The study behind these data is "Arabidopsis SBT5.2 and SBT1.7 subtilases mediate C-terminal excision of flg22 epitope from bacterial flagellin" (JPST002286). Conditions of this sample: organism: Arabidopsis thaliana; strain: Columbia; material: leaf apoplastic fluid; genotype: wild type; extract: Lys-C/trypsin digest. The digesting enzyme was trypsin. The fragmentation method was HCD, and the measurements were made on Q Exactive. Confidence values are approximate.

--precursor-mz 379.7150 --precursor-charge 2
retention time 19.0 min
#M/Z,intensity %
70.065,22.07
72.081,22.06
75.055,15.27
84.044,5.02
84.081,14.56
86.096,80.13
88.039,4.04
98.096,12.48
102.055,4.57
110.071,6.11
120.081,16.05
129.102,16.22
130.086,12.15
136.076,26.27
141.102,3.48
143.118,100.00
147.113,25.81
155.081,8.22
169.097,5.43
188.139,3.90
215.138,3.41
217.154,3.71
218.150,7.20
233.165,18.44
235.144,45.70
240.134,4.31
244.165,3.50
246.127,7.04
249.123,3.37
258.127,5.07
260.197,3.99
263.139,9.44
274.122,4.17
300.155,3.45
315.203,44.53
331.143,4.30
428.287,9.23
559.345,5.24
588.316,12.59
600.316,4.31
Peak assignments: y1 (147.113) | y2 (244.165) | y3 (315.203) | y4 (428.287) | b3 (331.143) | y1-H2O (129.102) | y1-NH3 (130.086) | Imm-P (70.065) | Imm-K-NH3 (84.081) | Imm-L/I (86.096)
Proposed peptide: SGWIAPK
Estimated confidence: 95%
Elemental formula: C36H55N9O9
Calculated monoisotopic mass: 757.4123 Da
Error: +4.2 ppm
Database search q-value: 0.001
Neutral mass: 757.415 Da